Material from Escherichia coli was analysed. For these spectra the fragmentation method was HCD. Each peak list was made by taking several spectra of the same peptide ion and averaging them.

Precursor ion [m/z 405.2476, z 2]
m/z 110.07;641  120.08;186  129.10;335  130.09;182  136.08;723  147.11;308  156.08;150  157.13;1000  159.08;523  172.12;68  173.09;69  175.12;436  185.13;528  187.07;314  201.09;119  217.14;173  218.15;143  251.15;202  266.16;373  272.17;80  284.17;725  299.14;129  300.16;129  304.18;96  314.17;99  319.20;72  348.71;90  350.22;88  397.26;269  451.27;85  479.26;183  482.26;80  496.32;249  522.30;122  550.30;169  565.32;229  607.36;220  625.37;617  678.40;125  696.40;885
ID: LAEVLHK (0.99)
Mods: none
Order not fixed by the main ion series: none
Identified fragments:
ion	m/z
imm(H)	110.07
y1-H2O	129.10
y1-NH3	130.09
y1	147.11
a2	157.13
internal-AE-CO	173.09
b2	185.13
internal-AE	201.09
internal-LH	251.15
y2-H2O	266.16
y2	284.17
internal-AEV	300.16
y5-H2O 2+	304.18
b3	314.17
y6 2+	348.71
internal-VLH	350.22
y3	397.26
internal-EVLH	479.26
y4	496.32
y5-H2O	607.36
y5	625.37
y6-H2O	678.40
y6	696.40